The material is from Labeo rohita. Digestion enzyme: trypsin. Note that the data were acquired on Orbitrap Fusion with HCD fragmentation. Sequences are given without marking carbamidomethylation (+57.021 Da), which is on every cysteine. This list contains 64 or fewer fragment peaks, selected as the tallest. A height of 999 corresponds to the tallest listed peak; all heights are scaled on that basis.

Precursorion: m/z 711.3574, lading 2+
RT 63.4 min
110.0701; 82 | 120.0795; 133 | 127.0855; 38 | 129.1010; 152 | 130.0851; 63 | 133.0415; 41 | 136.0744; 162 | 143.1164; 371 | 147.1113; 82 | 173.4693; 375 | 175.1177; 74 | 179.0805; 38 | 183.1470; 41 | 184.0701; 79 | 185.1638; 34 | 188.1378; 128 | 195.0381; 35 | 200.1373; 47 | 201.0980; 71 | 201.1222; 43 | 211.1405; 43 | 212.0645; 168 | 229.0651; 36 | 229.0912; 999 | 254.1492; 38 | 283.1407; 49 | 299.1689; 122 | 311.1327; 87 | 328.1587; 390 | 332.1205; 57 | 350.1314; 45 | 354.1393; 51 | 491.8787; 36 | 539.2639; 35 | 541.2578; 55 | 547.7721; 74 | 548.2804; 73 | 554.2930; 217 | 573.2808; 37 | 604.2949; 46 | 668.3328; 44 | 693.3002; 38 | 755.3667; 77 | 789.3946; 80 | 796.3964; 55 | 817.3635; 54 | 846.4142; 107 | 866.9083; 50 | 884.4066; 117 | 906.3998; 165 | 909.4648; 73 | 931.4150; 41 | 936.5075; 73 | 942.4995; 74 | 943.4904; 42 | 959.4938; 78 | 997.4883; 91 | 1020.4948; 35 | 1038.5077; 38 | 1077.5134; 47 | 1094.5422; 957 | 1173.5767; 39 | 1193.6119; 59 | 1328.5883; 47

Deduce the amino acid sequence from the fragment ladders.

Precursor m/z 711.3574 at 2+ works out to 1420.700 Da neutral mass.

y ions in order from the C-terminus, measured from water plus a proton (19.018):
y1 147.1113: +128.0935 = K
y? 554.2930: +407.1817 = a gap, left open
y? 668.3328: +114.0398 = N
y? 755.3667: +87.0339 = S
y? 884.4066: +129.0399 = E
y? 997.4883: +113.0817 = L/I
y? 1094.5422: +97.0539 = P
y? 1193.6119: +99.0697 = V
Gap from the last y ion to MH+: 228.10 = a gap, perhaps D + L/I, or E + V, or M + P, or N + N

b series (read from the N-terminus; start 1.007, a proton):
b2 229.0912: +228.0839 = a gap, perhaps M + P, or N + N
b3 328.1587: +99.0675 = V

What the steps support is (228.0839 Da)VPLESN(407.1817 Da)K; they leave the rest open. L = Leu or Ile.

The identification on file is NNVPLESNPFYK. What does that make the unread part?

228.0839: NN, 228.086 by calculation
407.1817: PFY, 407.185 by calculation
Total: 1420.699 Da calculated, 1420.700 Da from the precursor.

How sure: 0.99
Peak annotations:
- y1, 147.1113
- y4, 554.2930
- y5, 668.3328
- y6, 755.3667
- y7, 884.4066
- y8, 997.4883
- y9, 1094.5422
- y9++, 547.7721
- y10, 1193.6119
- b2, 229.0912
- b3, 328.1587
- y1-H2O, 129.1010
- y1-NH3, 130.0851
- y9-NH3, 1077.5134
- y9-NH3++, 539.2639
- b2-NH3, 212.0645
- b3-NH3, 311.1327
- a2, 201.0980
- PL-CO internal, 183.1470
- PL internal, 211.1405
- PLESN internal, 541.2578
- immonium F, 120.0795
- immonium Y, 136.0744